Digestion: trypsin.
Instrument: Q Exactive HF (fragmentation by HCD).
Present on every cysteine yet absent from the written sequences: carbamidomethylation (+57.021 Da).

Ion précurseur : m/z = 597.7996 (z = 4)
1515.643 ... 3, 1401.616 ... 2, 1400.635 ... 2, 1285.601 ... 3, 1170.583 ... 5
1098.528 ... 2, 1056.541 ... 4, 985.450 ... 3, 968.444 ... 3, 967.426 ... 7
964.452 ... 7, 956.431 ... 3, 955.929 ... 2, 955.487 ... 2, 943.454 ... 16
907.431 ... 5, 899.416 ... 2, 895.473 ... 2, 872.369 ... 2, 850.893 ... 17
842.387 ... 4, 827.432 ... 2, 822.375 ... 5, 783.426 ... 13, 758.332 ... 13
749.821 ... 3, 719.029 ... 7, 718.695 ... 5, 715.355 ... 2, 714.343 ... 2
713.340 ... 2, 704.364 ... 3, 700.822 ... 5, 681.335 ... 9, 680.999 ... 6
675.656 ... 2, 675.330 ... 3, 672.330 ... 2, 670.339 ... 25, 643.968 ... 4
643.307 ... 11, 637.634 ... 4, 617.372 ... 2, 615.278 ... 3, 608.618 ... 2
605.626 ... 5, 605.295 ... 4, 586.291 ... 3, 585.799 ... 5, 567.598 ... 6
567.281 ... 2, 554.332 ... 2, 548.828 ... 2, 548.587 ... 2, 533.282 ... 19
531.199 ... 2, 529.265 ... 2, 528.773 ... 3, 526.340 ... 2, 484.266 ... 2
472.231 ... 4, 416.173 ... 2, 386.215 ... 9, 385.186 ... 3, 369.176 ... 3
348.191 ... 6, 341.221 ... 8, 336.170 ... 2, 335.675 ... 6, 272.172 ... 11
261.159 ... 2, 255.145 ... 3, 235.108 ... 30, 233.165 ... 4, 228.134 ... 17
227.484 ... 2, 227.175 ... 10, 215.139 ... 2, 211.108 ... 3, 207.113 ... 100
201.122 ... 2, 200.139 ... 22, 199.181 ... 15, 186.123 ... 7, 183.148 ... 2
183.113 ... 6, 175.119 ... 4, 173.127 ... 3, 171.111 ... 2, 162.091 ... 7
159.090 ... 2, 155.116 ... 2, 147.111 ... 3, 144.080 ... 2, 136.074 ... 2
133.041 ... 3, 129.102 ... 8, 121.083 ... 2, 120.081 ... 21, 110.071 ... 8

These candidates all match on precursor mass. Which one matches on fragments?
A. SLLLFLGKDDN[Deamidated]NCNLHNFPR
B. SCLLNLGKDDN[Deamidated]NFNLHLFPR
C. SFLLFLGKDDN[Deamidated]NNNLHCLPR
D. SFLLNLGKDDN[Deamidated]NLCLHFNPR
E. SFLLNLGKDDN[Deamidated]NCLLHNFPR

Select D (SFLLNLGKDDN[Deamidated]NLCLHFNPR). Matched b and y ion counts: 8 for A, 2 for B, 8 for C, 30 for D and 27 for E.

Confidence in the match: 0.90
Other candidates: SFLLNLGKDDNN[Deamidated]LCLHFNPR (0.05)
Interpreted peaks, assuming the first:
immonium H	110.071
immonium F	120.081
immonium F iso1	121.083
internal-LG	171.111
y1	175.119
internal-GK	186.123
internal-LL-28	199.181
internal-LN-28	200.139
a2	207.113
internal-LL	227.175
internal-LN	228.134
internal-FL-28	233.165
b2	235.108
y2-17	255.145
internal-FL	261.159
y2	272.172
y5^2+	335.675
b3	348.191
y3	386.215
internal-GKDD	416.173
y7^2+	472.231
y8^2+	528.773
y4	533.282
y13^3+	548.587
y14^3+	567.598
y9^2+	585.799
y15^3+	605.295
y15^3+ iso1	605.626
y10^2+	643.307
y5	670.339
y17^3+	680.999
y17^3+ iso1	681.335
y11^2+	700.822
y18^3+	718.695
y18^3+ iso1	719.029
y12-17^2+	749.821
y12^2+	758.332
y6	783.426
y13^2+	822.375
y14-17^2+	842.387
y14^2+	850.893
y15^2+	907.431
y7	943.454
y16-17^2+	955.929
y16-17^2+ iso1	956.431
y16^2+	964.452
y8	1056.541
b19-18^2+	1098.528
y9	1170.583
y10	1285.601
y11	1400.635
y12	1515.643